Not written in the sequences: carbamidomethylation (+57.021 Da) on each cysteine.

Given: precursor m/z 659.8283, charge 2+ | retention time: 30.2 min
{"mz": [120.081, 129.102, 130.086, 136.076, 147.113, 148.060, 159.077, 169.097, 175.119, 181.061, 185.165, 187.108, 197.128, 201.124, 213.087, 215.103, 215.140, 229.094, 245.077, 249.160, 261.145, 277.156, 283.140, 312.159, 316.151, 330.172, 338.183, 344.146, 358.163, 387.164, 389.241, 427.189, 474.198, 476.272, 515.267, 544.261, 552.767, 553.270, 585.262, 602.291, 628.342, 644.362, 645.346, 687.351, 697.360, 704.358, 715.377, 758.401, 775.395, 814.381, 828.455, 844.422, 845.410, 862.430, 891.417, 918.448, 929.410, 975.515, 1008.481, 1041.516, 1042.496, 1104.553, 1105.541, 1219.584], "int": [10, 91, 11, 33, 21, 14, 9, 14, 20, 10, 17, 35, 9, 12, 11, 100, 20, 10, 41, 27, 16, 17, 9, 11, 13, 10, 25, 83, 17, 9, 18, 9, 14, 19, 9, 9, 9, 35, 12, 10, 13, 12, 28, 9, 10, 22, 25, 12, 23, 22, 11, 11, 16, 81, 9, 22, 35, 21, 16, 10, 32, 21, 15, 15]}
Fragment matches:
| m/z | ion |
|---|---|
| 148.060 | y1+ |
| 187.108 | a2+ |
| 215.103 | b2+ |
| 261.145 | y2+ |
| 316.151 | a3+ |
| 344.146 | b3+ |
| 358.163 | internal-DEL |
| 387.164 | internal-SANN |
| 389.241 | y3+ |
| 476.272 | y4+ |
| 544.261 | b5+ |
| 704.358 | y6+ |
| 775.395 | y7+ |
| 844.422 | y8-H2O+ |
| 845.410 | y8-NH3+ |
| 862.430 | y8+ |
| 975.515 | y9+ |
| 1104.553 | y10+ |
| 1219.584 | y11+ |
Sequence: VDELSANNSKLE (99%)
Mods: none | Molecular formula: C54H91N15O23 | Calculated mass: 1317.6412 Da | Matched intensity: 40% | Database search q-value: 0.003 | Observed mass: 1317.642 Da

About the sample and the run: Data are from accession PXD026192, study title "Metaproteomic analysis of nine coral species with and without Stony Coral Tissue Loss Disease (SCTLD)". Experimental condition: organism: Dichocoenia stokesii; material: coral nubbin (tissue with skeleton). The protein sample was treated with trypsin for digestion. Note that the instrument was Orbitrap Fusion Lumos.